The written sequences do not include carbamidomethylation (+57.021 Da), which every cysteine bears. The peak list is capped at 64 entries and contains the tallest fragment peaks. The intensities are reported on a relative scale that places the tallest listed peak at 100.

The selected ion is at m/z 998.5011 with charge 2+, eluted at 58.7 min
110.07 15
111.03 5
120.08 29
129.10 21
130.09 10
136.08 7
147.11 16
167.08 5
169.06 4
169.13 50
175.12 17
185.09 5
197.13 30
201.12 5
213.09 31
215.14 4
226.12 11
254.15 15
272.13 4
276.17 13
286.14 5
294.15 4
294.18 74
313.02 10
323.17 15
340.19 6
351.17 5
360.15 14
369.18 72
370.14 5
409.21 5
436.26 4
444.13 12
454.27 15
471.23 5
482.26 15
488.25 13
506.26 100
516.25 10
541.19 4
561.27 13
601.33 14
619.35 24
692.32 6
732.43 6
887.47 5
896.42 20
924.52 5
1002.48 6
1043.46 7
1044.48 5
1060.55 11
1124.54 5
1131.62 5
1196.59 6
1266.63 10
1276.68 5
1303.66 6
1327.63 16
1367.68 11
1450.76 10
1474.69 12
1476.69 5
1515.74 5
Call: PVGDLFTAAM[Oxidation]NMILPDFK (prob. 65%); alternatively PVGDLFTAAMNM[Oxidation]ILPDFK (prob. 35%)
Positional isomers that this scan does not fully resolve.
Peak identities, assuming the first:
| m/z | ion |
|---|---|
| 120.08 | immonium F |
| 129.10 | y1-H2O |
| 130.09 | y1-NH3 |
| 147.11 | y1 |
| 169.13 | a2 |
| 185.09 | int PD-CO |
| 197.13 | b2 |
| 213.09 | int PD |
| 254.15 | b3 |
| 272.13 | int VGD |
| 276.17 | y2-H2O |
| 286.14 | int GDL |
| 294.18 | y2 |
| 351.17 | b4-H2O |
| 360.15 | int PDF |
| 369.18 | b4 |
| 409.21 | y3 |
| 454.27 | a5 |
| 482.26 | b5 |
| 488.25 | y4-H2O |
| 506.26 | y4 |
| 619.35 | y5 |
| 732.43 | y6 |
| 1060.55 | y9-CH4SO |
| 1124.54 | y9 |
| 1266.63 | y11 |
| 1367.68 | y12 |

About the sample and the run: The sample comes from Homo sapiens. Peptides were generated by digestion with trypsin. Fragmentation | HCD.